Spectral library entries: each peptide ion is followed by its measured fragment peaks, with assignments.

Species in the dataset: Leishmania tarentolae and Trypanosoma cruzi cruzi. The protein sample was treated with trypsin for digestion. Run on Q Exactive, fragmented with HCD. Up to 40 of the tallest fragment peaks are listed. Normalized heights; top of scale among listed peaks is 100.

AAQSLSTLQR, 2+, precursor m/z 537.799
84.04 (int. 32) = imm(Q-NH3)
86.10 (int. 23) = imm(L/I)
89.07 (int. 5)
91.06 (int. 4)
97.68 (int. 9)
101.07 (int. 100) = imm(Q)
115.09 (int. 40) = a2
129.10 (int. 6)
143.08 (int. 40) = b2
160.11 (int. 5)
167.06 (int. 10)
171.08 (int. 4)
175.12 (int. 20) = y1
183.08 (int. 4)
188.10 (int. 4) = internal QS-CO
198.09 (int. 8) = internal QS-H2O
200.10 (int. 10) = internal AQ
201.12 (int. 4) = internal SL
216.10 (int. 11) = internal QS
254.15 (int. 5)
271.14 (int. 15) = b3
286.15 (int. 5) = y2-NH3
299.06 (int. 22)
301.06 (int. 14)
303.18 (int. 12) = y2
311.17 (int. 4)
325.19 (int. 4)
340.16 (int. 9) = b4-H2O
358.17 (int. 9) = b4
416.04 (int. 8)
416.26 (int. 11) = y3
443.26 (int. 5)
517.31 (int. 15) = y4
568.32 (int. 4)
604.34 (int. 70) = y5
717.43 (int. 34) = y6
786.44 (int. 4) = y7-H2O
804.46 (int. 65) = y7
915.49 (int. 8) = y8-NH3
932.51 (int. 10) = y8
Reliability: 99%

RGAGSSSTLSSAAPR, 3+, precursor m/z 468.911
97.67 (int. 8)
97.68 (int. 7)
110.07 (int. 10)
115.09 (int. 4)
125.07 (int. 5)
129.10 (int. 9)
147.08 (int. 6) = internal SS-CO
147.11 (int. 5)
153.07 (int. 5)
171.08 (int. 9)
173.13 (int. 6) = internal LS-CO
175.07 (int. 5) = internal SS
175.12 (int. 18) = y1
187.14 (int. 9)
201.12 (int. 8) = internal LS
228.10 (int. 5)
255.14 (int. 25) = y2-NH3
272.17 (int. 12) = y2
275.13 (int. 4)
334.66 (int. 8)
343.21 (int. 22) = y3
343.66 (int. 5) = b8-H2O^2+
411.21 (int. 4) = b5-H2O
414.25 (int. 30) = y4
429.22 (int. 6) = b5
488.26 (int. 7) = a6
501.28 (int. 50) = y5
516.26 (int. 16) = b6
552.29 (int. 8)
585.28 (int. 13) = b7-H2O
588.31 (int. 100) = y6
603.28 (int. 13) = b7
660.31 (int. 6)
676.34 (int. 12) = a8
686.32 (int. 35) = b8-H2O
701.40 (int. 18) = y7
704.33 (int. 45) = b8
789.42 (int. 5)
818.41 (int. 5)
1243.54 (int. 4)
Reliability: 99%